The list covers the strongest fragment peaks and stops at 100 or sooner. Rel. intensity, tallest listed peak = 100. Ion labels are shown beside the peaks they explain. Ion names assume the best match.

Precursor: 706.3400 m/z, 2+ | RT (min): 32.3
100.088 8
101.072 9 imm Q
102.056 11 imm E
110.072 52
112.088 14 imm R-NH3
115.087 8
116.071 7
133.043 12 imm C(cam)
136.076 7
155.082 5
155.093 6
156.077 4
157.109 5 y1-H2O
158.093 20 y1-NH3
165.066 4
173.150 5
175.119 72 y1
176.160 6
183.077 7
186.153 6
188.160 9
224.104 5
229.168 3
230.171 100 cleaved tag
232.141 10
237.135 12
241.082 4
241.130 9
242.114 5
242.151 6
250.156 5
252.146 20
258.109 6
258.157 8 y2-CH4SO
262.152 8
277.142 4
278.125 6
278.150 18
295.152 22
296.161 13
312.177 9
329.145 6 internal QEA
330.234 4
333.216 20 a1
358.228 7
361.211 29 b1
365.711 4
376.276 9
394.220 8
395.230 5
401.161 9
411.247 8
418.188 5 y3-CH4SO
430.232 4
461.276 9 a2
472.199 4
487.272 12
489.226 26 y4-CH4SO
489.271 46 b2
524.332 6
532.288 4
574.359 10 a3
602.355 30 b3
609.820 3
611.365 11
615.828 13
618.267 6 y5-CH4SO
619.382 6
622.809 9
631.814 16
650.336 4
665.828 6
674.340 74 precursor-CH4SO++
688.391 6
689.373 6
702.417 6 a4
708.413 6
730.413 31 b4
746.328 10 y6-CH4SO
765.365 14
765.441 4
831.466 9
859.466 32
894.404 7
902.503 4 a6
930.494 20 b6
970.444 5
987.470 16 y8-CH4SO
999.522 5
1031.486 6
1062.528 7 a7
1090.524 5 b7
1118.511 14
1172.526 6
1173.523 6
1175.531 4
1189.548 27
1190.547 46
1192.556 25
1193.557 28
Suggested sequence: [+229.1629]-MQLQEAC[+57.0215]M[+15.9949]R
Est. probability: 99%
Elemental formula: C53[13C]4H99N16[15N]O18S3
Cleavages seen: 7 of 8
Protein match: Tripartite motif-containing protein 72 (Trim72, Q1XH17)
Location: 138-146
Order not fixed by the main ion series: E5-A6

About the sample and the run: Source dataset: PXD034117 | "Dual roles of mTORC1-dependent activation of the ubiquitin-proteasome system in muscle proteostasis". Sample organism: Mus musculus. Sample details: material: skeletal muscle. The protein sample was treated with trypsin for digestion. The instrument in this experiment was Q Exactive HF.